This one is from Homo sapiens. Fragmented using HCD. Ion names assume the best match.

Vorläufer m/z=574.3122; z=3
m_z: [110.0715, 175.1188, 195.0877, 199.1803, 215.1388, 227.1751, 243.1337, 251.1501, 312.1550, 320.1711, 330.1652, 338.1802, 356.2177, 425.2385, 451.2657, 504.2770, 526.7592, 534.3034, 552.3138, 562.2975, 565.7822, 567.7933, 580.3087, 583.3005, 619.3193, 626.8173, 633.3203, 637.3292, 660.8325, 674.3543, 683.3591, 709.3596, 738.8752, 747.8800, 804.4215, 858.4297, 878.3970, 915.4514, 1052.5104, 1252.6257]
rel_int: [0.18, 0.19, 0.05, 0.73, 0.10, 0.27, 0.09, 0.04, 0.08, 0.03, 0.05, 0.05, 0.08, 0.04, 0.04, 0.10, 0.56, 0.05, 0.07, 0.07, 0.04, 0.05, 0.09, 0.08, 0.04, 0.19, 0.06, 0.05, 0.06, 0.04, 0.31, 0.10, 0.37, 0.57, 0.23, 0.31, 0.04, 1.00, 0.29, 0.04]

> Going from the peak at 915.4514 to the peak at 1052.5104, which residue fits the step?
Observed 137.0590, residue mass 137.0589, matched to histidine (H).

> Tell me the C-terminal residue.
That is arginine (R).

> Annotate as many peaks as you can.
175.1188 [y(1)] | 504.2770 [y(4)] | 633.3203 [y(5)] | 858.4297 [y(7)] | 915.4514 [y(8)] | 1052.5104 [y(9)] | 526.7592 [y(9)^2+] | 583.3005 [y(10)^2+] | 1252.6257 [y(11)] | 626.8173 [y(11)^2+] | 683.3591 [y(12)^2+] | 747.8800 [y(13)^2+] | 804.4215 [y(14)^2+] | 227.1751 [b(2)] | 356.2177 [b(3)] | 674.3543 [y(12)-18^2+] | 738.8752 [y(13)-18^2+] | 199.1803 [a(2)] | 195.0877 [HG internal] | 215.1388 [TL internal] | 243.1337 [LE internal] | 251.1501 [LH internal] | 312.1550 [ELS-18 internal] | 320.1711 [SLH-18 internal] | 330.1652 [ELS internal] | 338.1802 [SLH internal] | 451.2657 [LSLH internal] | 110.0715 [imm H]

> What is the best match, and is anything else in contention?
LLELSLHGPQETLDR (confident, 99%)

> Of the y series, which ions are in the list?
y1, y4, y5, y7, y8, y9, y10, y11, y12, y13 and y14.

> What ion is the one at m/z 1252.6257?
The ion y(11) gives the peak at m/z 1252.6257; it corresponds to the last 11 residues (SLHGPQETLDR), charge 1+.

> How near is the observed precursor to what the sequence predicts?
Calculation gives m/z 574.3125, hence an error of -0.5 ppm.

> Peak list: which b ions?
b2 and b3.